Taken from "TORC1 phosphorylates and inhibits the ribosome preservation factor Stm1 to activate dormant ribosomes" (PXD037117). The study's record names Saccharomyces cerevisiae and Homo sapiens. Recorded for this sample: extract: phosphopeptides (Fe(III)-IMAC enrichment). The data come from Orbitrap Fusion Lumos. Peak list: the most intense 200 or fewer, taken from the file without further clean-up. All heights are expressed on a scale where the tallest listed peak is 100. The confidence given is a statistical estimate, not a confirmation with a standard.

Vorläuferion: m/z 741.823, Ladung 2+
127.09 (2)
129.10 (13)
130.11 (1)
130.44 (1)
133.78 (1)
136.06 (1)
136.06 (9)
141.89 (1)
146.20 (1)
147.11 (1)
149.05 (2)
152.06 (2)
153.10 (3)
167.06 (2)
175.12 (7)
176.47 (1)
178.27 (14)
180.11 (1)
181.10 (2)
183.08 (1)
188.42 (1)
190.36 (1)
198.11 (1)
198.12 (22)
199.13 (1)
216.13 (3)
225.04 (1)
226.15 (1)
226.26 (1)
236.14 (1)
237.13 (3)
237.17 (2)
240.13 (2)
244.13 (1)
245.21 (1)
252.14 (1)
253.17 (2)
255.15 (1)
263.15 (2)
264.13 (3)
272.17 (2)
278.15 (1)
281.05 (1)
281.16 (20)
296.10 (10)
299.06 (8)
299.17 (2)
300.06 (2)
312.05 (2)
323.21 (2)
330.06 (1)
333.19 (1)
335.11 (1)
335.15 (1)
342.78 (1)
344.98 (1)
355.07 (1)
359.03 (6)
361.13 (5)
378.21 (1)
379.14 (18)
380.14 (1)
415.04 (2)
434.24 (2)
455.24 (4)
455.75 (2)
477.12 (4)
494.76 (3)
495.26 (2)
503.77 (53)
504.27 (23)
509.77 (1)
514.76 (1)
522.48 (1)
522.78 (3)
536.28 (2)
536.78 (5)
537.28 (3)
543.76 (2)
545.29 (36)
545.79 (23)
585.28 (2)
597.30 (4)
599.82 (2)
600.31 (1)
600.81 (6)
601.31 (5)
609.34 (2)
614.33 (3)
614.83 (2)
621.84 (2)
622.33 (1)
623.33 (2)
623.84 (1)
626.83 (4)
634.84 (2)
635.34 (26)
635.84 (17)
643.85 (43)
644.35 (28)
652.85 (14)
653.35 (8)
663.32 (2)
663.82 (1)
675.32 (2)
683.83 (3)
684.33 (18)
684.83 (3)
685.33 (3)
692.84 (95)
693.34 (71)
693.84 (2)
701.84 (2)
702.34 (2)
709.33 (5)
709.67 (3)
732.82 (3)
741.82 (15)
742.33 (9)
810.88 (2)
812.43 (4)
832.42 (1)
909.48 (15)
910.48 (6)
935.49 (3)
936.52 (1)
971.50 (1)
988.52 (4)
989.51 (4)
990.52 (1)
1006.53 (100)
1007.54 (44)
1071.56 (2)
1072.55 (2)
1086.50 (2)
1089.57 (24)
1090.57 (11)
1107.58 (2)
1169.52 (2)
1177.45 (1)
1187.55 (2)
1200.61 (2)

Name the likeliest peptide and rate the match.
S(ph)KT(ph)PPKSYSTAR - 0.99

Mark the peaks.
175.12 (y1+); 198.12 (b2-H3PO4+); 199.13 (b2-H3PO4+ isotope); 216.13 (internal-KS); 226.15 (internal-PK); 296.10 (b2+); 323.21 (internal-PPK); 379.14 (b3-H3PO4+); 380.14 (b3-H3PO4+ isotope); 434.24 (y4+); 455.24 (y8++); 455.75 (y8++ isotope); 477.12 (b3+); 494.76 (y9-H2O++); 495.26 (y9-H2O++ isotope); 503.77 (y9++); 504.27 (y9++ isotope); 545.29 (y10-H3PO4++); 545.79 (y10-H3PO4++ isotope); 585.28 (y10-H2O++); 597.30 (y5+); 609.34 (y11-H3PO4++); 684.33 (y6+); 685.33 (y6+ isotope); 692.84 (precursor-H3PO4++); 693.34 (precursor-H3PO4++ isotope); 693.84 (precursor-H3PO4++ 2nd isotope); 732.82 (precursor-H2O++); 741.82 (precursor++); 742.33 (precursor++ isotope); 812.43 (y7+); 909.48 (y8+); 910.48 (y8+ isotope); 988.52 (y9-H2O+); 989.51 (y9-NH3+); 990.52 (y9-NH3+ isotope); 1006.53 (y9+); 1007.54 (y9+ isotope); 1089.57 (y10-H3PO4+); 1090.57 (y10-H3PO4+ isotope); 1187.55 (y10+)

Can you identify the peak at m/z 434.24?
The peak at m/z 434.24 is assigned to y4+, which represents the last 4 residues (STAR), charge 1+.

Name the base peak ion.
m/z: 1006.53 | Ion: y9+ | Description: the last 9 residues (PPKSYSTAR), charge 1+